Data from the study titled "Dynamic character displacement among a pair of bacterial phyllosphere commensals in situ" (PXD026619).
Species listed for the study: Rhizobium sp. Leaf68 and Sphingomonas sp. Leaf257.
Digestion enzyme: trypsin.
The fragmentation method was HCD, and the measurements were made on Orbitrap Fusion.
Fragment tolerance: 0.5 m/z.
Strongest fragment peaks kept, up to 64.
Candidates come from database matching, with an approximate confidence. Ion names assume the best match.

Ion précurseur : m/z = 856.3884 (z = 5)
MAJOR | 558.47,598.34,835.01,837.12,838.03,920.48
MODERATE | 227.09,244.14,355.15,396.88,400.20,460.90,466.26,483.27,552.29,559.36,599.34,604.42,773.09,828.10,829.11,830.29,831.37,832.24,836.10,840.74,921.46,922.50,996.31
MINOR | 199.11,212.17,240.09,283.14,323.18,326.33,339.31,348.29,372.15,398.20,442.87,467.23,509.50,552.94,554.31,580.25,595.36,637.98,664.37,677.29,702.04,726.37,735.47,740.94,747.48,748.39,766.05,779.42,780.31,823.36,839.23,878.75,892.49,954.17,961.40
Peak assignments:
| m/z | ion |
|---|---|
| 398.20 | y4 |
| 747.48 | y7 +SYV |
| 604.42 | y11++ |
| 837.12 | y15++ |
| 835.01 | y23+++ |
| 244.14 | b2 +NE |
| 400.20 | b3 +R |
| 598.34 | b5 +PT |
| 920.48 | b8 +PPQ |
| 227.09 | b2-NH3 |
| 599.34 | b5 M+1 |
| 921.46 | b8 M+1 |
Rank 1: NERPTPPQPEQQQDMPGQTEAMDPRPDHGEHSYVGHGK (secure, 99%)
Mods: none; Molecular formula: C178H269N57O63S2; Monoisotopic mass: 4276.9039 Da; Precursor mass error: +0.4 ppm; Explained intensity: 41%; Bond coverage: 9 of 37; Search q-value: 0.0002; Observed mass: 4276.906 Da; Order taken from the database: N1-E2, P4-T5, P6-Q8, P9-M15, P16-D23, P24-D27, H28-H31, S32-V34, G35-K38